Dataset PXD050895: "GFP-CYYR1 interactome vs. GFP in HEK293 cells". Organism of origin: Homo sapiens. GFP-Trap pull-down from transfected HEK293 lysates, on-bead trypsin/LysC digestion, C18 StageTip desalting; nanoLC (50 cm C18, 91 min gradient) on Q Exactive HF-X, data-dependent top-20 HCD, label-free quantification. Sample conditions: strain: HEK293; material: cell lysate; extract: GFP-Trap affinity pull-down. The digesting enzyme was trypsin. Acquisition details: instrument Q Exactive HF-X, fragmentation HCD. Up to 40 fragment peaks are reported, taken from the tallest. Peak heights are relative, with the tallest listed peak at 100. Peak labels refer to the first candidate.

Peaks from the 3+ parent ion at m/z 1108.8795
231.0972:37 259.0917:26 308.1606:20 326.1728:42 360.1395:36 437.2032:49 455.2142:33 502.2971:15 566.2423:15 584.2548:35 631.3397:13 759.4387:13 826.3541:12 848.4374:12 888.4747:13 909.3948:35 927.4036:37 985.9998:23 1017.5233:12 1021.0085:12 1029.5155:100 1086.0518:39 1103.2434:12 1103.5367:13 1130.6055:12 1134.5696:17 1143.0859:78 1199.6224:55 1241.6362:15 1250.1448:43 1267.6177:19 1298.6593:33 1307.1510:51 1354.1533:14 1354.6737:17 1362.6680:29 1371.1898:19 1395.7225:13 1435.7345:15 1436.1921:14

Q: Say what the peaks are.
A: 231.0972 = internal TE; 259.0917 = internal EE; 308.1606 = b3-H2O+; 326.1728 = b3+; 360.1395 = internal TEE; 437.2032 = b4-H2O+; 455.2142 = b4+; 502.2971 = y4+; 566.2423 = b5-H2O+; 584.2548 = b5+; 631.3397 = y5+; 759.4387 = y6+; 826.3541 = b7+; 848.4374 = y14++; 888.4747 = y7+; 909.3948 = b8-H2O+; 927.4036 = b8+; 985.9998 = y16++; 1017.5233 = y8+; 1021.0085 = y17-NH3++; 1029.5155 = y17++; 1086.0518 = y18++; 1130.6055 = y9+; 1134.5696 = y19-NH3++; 1143.0859 = y19++; 1199.6224 = y20++; 1241.6362 = y10-NH3+; 1250.1448 = y21++; 1267.6177 = b11+; 1298.6593 = y22-NH3++; 1307.1510 = y22++; 1362.6680 = y23-NH3++; 1371.1898 = y23++; 1395.7225 = y11+; 1435.7345 = y24++

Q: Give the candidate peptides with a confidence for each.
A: [-17.0265]-QLTEEQNTLNISFQQATHQLEEKENQIK
Posterior probability: 0.99
Next best: -

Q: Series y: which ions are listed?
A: y4, y5, y6, y7, y8, y9, y11, y14, y16, y17, y18, y19, y20, y21, y22, y23 and y24.

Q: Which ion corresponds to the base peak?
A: m/z 1029.5155, ion y17++, the last 17 residues (SFQQATHQLEEKENQIK), charge 2+.